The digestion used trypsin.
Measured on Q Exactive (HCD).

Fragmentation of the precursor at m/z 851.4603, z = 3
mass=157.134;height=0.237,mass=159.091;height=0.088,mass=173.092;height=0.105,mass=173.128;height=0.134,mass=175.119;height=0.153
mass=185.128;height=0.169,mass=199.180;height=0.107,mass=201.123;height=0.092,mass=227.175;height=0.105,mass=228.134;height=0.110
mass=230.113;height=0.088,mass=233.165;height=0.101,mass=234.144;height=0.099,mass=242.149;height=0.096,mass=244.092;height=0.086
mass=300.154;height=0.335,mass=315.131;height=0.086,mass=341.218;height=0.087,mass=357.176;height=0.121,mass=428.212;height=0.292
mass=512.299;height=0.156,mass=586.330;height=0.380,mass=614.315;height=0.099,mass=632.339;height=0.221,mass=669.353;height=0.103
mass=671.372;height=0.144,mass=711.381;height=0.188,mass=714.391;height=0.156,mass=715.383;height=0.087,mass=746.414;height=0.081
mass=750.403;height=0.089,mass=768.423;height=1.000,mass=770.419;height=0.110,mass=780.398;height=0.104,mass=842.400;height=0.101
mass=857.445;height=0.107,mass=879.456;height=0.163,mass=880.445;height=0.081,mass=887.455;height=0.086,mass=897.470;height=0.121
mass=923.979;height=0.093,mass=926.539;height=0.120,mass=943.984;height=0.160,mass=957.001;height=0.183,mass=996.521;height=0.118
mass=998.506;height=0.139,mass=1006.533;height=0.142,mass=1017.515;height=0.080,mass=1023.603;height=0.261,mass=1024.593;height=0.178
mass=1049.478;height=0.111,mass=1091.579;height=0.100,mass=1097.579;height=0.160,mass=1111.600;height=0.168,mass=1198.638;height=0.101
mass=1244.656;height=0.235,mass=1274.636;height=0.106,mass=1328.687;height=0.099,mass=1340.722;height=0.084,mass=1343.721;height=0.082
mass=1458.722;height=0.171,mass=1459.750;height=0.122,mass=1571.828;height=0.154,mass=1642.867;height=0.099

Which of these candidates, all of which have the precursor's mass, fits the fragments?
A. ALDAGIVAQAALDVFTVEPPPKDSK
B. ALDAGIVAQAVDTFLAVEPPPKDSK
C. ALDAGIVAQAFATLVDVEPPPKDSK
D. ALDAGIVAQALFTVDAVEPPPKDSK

Candidate A: ALDAGIVAQAALDVFTVEPPPKDSK.

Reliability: near certain, 99%
Marked peaks:
m/z 157.134: a2
m/z 173.128: int TV-CO
m/z 185.128: b2
m/z 201.123: int TV
m/z 234.144: y2
m/z 242.149: int AGI
m/z 244.092: int DAG
m/z 300.154: b3
m/z 341.218: int AGIV
m/z 357.176: int LDAG
m/z 428.212: b5
m/z 614.315: y11-NH3++
m/z 671.372: y6
m/z 750.403: y7-H2O
m/z 768.423: y7
m/z 857.445: y16++
m/z 879.456: y8-H2O
m/z 880.445: y8-NH3
m/z 897.470: y8
m/z 957.001: y18++
m/z 996.521: y9
m/z 1006.533: y19++
m/z 1091.579: y21++
m/z 1097.579: y10
m/z 1244.656: y11
m/z 1343.721: y12
m/z 1458.722: y13
m/z 1571.828: y14
m/z 1642.867: y15